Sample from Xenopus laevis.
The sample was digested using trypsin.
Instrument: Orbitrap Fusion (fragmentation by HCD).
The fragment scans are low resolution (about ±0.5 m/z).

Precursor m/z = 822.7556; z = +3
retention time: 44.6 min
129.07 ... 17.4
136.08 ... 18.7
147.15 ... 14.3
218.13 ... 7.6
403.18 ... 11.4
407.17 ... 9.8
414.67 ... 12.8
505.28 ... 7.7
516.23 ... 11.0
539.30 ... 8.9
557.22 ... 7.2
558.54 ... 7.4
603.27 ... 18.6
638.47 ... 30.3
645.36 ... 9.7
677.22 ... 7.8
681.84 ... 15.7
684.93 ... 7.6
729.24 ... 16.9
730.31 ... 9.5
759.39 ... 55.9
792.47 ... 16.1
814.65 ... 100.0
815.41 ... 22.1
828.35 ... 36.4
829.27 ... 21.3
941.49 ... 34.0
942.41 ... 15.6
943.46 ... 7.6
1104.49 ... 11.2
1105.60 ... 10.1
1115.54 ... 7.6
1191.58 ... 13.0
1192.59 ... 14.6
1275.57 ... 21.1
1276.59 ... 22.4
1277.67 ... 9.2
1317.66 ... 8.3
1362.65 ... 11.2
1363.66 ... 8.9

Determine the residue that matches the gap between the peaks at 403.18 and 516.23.
Peak-to-peak difference 113.05; matches leucine or isoleucine (L/I), residue mass 113.08.

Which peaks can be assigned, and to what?
147.15 is y1 +K | 218.13 is y2 +A | 403.18 is y4 +GQ | 516.23 is y5 +I | 645.36 is y6 +E | 792.47 is y7 +F | 1275.57 is y11 | 638.47 is y11 2+ | 1362.65 is y12 +S | 681.84 is y12 2+ | 557.22 is b5 | 729.24 is b7 +TA | 828.35 is b8 +V | 414.67 is b8 2+ | 941.49 is b9 +I | 1104.49 is b10 +Y | 1191.58 is b11 +S | 129.07 is y1-H2O | 539.30 is b5-H2O | 136.08 is Imm-Y | 730.31 is b7 M+1 | 829.27 is b8 M+1 | 942.41 is b9 M+1 | 1363.66 is y12 M+1

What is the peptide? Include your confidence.
TSRPDTAVIYSPEEKFEIGQAK
P(correct): 99%

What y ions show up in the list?
y1, y2, y4, y5, y6, y7, y11 and y12.

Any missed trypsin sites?
1 left uncut: after K15.